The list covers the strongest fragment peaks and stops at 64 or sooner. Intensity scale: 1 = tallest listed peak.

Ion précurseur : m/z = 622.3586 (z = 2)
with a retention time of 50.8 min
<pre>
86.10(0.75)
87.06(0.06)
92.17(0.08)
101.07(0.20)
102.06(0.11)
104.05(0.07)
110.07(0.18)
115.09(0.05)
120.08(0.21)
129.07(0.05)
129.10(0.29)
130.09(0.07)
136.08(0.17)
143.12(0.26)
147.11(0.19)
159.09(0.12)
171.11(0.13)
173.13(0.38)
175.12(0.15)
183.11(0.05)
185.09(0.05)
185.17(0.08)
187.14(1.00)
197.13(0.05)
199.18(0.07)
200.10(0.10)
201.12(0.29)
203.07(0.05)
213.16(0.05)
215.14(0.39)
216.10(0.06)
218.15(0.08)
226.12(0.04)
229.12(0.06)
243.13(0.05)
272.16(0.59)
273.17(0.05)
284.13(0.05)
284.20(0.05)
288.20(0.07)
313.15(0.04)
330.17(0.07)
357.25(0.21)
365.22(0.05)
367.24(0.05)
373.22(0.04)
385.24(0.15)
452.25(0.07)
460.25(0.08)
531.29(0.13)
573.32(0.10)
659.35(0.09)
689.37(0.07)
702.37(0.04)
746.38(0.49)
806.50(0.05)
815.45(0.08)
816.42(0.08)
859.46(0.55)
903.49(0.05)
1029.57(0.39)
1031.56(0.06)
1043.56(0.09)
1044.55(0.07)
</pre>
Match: TLGIISQASTPR (99%)
Mods: none
Protein: Dematin (Dmtn, Q9WV69)
Position in protein: 105-116
Measured neutral mass: 1242.703 Da
Stretches of unproven order: T1-L2, T10-P11
Peak labels:
y1 +R: 175.12
y3 +TP: 373.22
y4 +S: 460.25
y5 +A: 531.29
y6 +Q: 659.35
y7 +S: 746.38
y8 +I: 859.46
y10 +GI: 1029.57
b2 +TL: 215.14
b3 +G: 272.16
b4 +I: 385.24
b2-H2O: 197.13
b4-H2O: 367.24
a2: 187.14
a4: 357.25
LG-CO internal: 143.12
LG internal: 171.11
QA internal: 200.10
SQ internal: 216.10
LGI internal: 284.20
imm. L/I: 86.10
imm. Q: 101.07
Probable co-eluting peptide: TVEVLEPEVTK [z=2] - y1 147.11, b2 201.12, b3 330.17, y5 573.32, y6 702.37, y9 1043.56

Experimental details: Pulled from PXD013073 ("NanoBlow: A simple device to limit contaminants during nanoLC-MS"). Derived from Mus musculus. Digestion of the proteins employed trypsin. Instrument and fragmentation method: Q Exactive, HCD.